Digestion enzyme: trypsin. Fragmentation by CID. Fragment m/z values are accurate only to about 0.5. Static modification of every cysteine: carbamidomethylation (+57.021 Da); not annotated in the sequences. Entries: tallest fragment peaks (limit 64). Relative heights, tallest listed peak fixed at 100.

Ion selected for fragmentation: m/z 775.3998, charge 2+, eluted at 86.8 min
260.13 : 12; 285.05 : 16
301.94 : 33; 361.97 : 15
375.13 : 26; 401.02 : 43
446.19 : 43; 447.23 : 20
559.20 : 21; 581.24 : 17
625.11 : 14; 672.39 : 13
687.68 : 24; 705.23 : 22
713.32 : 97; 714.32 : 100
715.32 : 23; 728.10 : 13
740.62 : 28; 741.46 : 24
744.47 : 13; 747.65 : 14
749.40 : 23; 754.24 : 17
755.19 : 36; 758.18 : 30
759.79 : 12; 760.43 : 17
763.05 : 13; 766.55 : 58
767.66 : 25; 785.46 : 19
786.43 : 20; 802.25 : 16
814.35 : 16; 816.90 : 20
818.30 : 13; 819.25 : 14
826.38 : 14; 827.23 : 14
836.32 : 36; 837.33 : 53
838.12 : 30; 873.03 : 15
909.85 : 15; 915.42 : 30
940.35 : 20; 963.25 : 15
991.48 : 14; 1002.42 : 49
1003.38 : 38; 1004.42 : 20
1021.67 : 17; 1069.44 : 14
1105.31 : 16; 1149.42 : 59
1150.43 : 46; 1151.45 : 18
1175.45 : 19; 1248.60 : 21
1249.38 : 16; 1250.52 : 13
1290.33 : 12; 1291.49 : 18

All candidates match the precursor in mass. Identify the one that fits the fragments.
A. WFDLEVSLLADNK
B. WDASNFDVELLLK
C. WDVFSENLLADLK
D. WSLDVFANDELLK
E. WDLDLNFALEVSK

C, WDVFSENLLADLK.

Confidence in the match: firm
Explained peaks: 260.13 -> y2, 375.13 -> y3, 446.19 -> y4, 559.20 -> y5, 672.39 -> y6, 786.43 -> y7, 915.42 -> y8, 1002.42 -> y9, 1149.42 -> y10, 1248.60 -> y11, 301.94 -> b2, 401.02 -> b3, 1175.45 -> b10, 766.55 -> p-H2O^2, 1003.38 -> y9 13C, 1150.43 -> y10 13C